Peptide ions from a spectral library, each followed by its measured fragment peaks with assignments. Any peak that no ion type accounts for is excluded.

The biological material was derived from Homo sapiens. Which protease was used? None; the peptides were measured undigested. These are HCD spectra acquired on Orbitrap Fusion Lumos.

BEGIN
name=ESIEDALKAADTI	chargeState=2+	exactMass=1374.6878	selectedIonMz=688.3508
| peak | m/z | интенсивность | отнесение |
| --- | --- | --- | --- |
| 1 | 132.102 | 46 | y1 |
| 2 | 173.128 | 18 | internal SI-CO |
| 3 | 187.071 | 9 | internal DA |
| 4 | 189.087 | 31 | a2 |
| 5 | 199.071 | 43 | b2-H2O |
| 6 | 201.123 | 15 | internal SI |
| 7 | 215.139 | 32 | y2-H2O |
| 8 | 217.082 | 76 | b2 |
| 9 | 233.150 | 57 | y2 |
| 10 | 242.186 | 12 | internal LK |
| 11 | 243.133 | 36 | internal IE |
| 12 | 245.076 | 13 | internal ED |
| 13 | 258.108 | 11 | internal AAD |
| 14 | 312.155 | 68 | b3-H2O |
| 15 | 316.114 | 21 | internal EDA |
| 16 | 330.165 | 31 | b3 |
| 17 | 358.162 | 19 | internal IED |
| 18 | 359.156 | 14 | internal AADT |
| 19 | 384.262 | 7 | internal ALKA |
| 20 | 386.203 | 14 | internal KAAD |
| 21 | 401.203 | 12 | y4-H2O |
| 22 | 428.251 | 8 | internal DALK |
| 23 | 429.197 | 23 | internal IEDA |
| 24 | 441.198 | 14 | b4-H2O |
| 25 | 459.208 | 9 | b4 |
| 26 | 490.252 | 7 | y5 |
| 27 | 556.225 | 42 | b5-H2O |
| 28 | 600.335 | 28 | y6-H2O |
| 29 | 613.801 | 6 | b12-H2O++ |
| 30 | 618.346 | 70 | y6 |
| 31 | 627.262 | 45 | b6-H2O |
| 32 | 645.271 | 11 | b6 |
| 33 | 713.419 | 10 | y7-H2O |
| 34 | 731.429 | 58 | y7 |
| 35 | 740.345 | 12 | b7-H2O |
| 36 | 758.356 | 10 | b7 |
| 37 | 784.457 | 10 | y8-H2O |
| 38 | 802.467 | 47 | y8 |
| 39 | 899.485 | 23 | y9-H2O |
| 40 | 917.493 | 87 | y9 |
| 41 | 939.477 | 19 | b9-H2O |
| 42 | 957.490 | 20 | b9 |
| 43 | 1010.519 | 19 | b10-H2O |
| 44 | 1028.526 | 67 | b10 |
| 45 | 1046.536 | 100 | y10 |
| 46 | 1125.544 | 39 | b11-H2O |
| 47 | 1143.553 | 41 | b11 |
| 48 | 1159.622 | 12 | y11 |
| 49 | 1226.589 | 11 | b12-H2O |
| 50 | 1244.600 | 9 | b12 |
END
ID confidence: very strong

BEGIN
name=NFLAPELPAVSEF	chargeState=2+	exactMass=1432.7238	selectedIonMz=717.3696
| peak | m/z | интенсивность | отнесение |
| --- | --- | --- | --- |
| 1 | 120.081 | 42 | immonium F |
| 2 | 166.086 | 34 | y1 |
| 3 | 234.124 | 49 | a2 |
| 4 | 245.092 | 7 | b2-NH3 |
| 5 | 262.119 | 52 | b2 |
| 6 | 268.166 | 33 | internal PAV |
| 7 | 277.118 | 36 | y2-H2O |
| 8 | 282.180 | 7 | internal LAP |
| 9 | 295.128 | 8 | y2 |
| 10 | 298.138 | 10 | internal APE |
| 11 | 340.186 | 45 | internal PEL |
| 12 | 347.207 | 9 | a3 |
| 13 | 355.198 | 13 | internal PAVS |
| 14 | 358.176 | 7 | b3-NH3 |
| 15 | 375.202 | 100 | b3 |
| 16 | 381.251 | 8 | internal LPAV |
| 17 | 382.161 | 11 | y3 |
| 18 | 411.223 | 8 | internal LAPE |
| 19 | 446.238 | 38 | b4 |
| 20 | 484.241 | 11 | internal PAVSE |
| 21 | 508.277 | 24 | internal PELPA |
| 22 | 607.347 | 29 | internal PELPAV |
| 23 | 631.309 | 7 | y6-H2O |
| 24 | 649.318 | 71 | y6 |
| 25 | 757.421 | 7 | a7 |
| 26 | 762.401 | 7 | y7 |
| 27 | 768.396 | 20 | b7-NH3 |
| 28 | 785.422 | 28 | b7 |
| 29 | 953.514 | 8 | b9 |
| 30 | 988.494 | 27 | y9 |
END
ID confidence: very strong

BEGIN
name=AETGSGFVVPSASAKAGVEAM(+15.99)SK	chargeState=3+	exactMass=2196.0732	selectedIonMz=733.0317
| peak | m/z | интенсивность | отнесение |
| --- | --- | --- | --- |
| 1 | 120.081 | 14 | immonium F |
| 2 | 129.102 | 33 | y1-H2O |
| 3 | 159.076 | 7 | internal TG |
| 4 | 173.092 | 25 | a2 |
| 5 | 201.087 | 28 | b2 |
| 6 | 234.144 | 4 | y2 |
| 7 | 238.118 | 4 | internal PSA-H2O |
| 8 | 256.129 | 5 | internal PSA |
| 9 | 292.129 | 4 | internal SGF |
| 10 | 302.134 | 9 | b3 |
| 11 | 304.165 | 13 | internal GFV |
| 12 | 341.146 | 5 | b4-H2O |
| 13 | 391.198 | 9 | internal SGFV |
| 14 | 396.186 | 5 | y8-NH3++ |
| 15 | 414.199 | 4 | internal PSASA |
| 16 | 428.177 | 5 | b5-H2O |
| 17 | 485.198 | 4 | b6-H2O |
| 18 | 626.815 | 5 | y13++ |
| 19 | 627.318 | 5 | y13++ isotope |
| 20 | 632.273 | 4 | b7-H2O |
| 21 | 643.341 | 26 | y14-CH4SO++ |
| 22 | 666.341 | 9 | y14-H2O++ |
| 23 | 673.352 | 4 | y7-CH4SO |
| 24 | 675.340 | 100 | y14++ |
| 25 | 692.876 | 10 | y15-CH4SO++ |
| 26 | 724.876 | 48 | y15++ |
| 27 | 731.342 | 5 | b8-H2O |
| 28 | 737.352 | 16 | y7 |
| 29 | 742.413 | 4 | y16-CH4SO++ |
| 30 | 744.384 | 5 | y8-CH4SO |
| 31 | 774.408 | 28 | y16++ |
| 32 | 808.389 | 15 | y8 |
| 33 | 830.404 | 6 | b9-H2O |
| 34 | 847.941 | 8 | y17++ |
| 35 | 876.455 | 13 | y18++ |
| 36 | 876.956 | 19 | y18++ isotope |
| 37 | 919.971 | 9 | y19++ |
| 38 | 936.484 | 6 | y9 |
| 39 | 948.481 | 12 | y20++ |
| 40 | 999.005 | 8 | y21++ |
| 41 | 1007.523 | 4 | y10 |
| 42 | 1094.544 | 9 | y11 |
| 43 | 1165.582 | 8 | y12 |
| 44 | 1252.609 | 6 | y13 |
| 45 | 1285.682 | 23 | y14-CH4SO |
| 46 | 1331.662 | 4 | y14-H2O |
| 47 | 1349.671 | 73 | y14 |
| 48 | 1448.740 | 7 | y15 |
END
ID confidence: very strong